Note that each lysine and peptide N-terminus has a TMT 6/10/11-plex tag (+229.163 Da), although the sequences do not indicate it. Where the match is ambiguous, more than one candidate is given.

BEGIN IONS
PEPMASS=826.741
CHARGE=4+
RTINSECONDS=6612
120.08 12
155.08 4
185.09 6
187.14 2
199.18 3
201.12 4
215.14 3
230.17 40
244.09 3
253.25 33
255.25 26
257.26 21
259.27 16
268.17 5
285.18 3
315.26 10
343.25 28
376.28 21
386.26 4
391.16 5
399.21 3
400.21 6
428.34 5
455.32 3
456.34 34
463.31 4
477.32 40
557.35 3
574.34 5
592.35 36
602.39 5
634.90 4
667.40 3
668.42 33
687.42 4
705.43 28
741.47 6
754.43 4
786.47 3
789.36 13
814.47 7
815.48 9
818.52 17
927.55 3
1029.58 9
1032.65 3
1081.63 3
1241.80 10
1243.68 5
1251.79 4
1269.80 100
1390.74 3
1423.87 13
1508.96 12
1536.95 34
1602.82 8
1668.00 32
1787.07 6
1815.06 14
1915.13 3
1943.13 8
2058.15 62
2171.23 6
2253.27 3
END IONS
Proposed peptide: IIPDFPKPGIMFQDITTLLLDTK, probability 99%
Modifications: only the fixed ones | Chemical formula: C147[13C]12H258N29[15N]3O40S | Matched intensity: 79% | Source protein: adenine phosphoribosyltransferase (KIW84_051367, A0A9D5ADT9) | Position in protein: 85-107 | Protein's organism: Pisum sativum | Stretches of unproven order: P3-D4, P6-K7, P8-G9, T17-L18
Identified fragments:
376.28 y1
477.32 y2
592.35 y3
705.43 y4
818.52 y5
1032.65 y7
343.25 b1
456.34 b2
668.42 b4
815.48 b5
1269.80 b7
1423.87 b9
1536.95 b10
1668.00 b11
1815.06 b12
1943.13 b13
2058.15 b14
1029.58 b14++
2171.23 b15
574.34 y3-H2O
687.42 y4-H2O
1251.79 b7-H2O
315.26 a1
428.34 a2
1241.80 a7
1508.96 a10
1787.07 a12
1915.13 a13
155.08 internal PG
187.14 internal IT-CO
215.14 internal IT
244.09 internal QD
268.17 internal PGI
391.16 internal FQD
399.21 internal PGIM
455.32 internal PK
602.39 internal FPK
814.47 internal PDFPK
120.08 imm F
230.17 cleaved tag

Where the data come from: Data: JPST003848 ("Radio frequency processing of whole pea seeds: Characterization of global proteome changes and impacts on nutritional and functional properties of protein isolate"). The sample originates from Lathyrus oleraceus subsp. oleraceus. Conditions of this sample: material: seed protein isolate. The peptides come from proteins digested with trypsin. Instrument used: Q Exactive.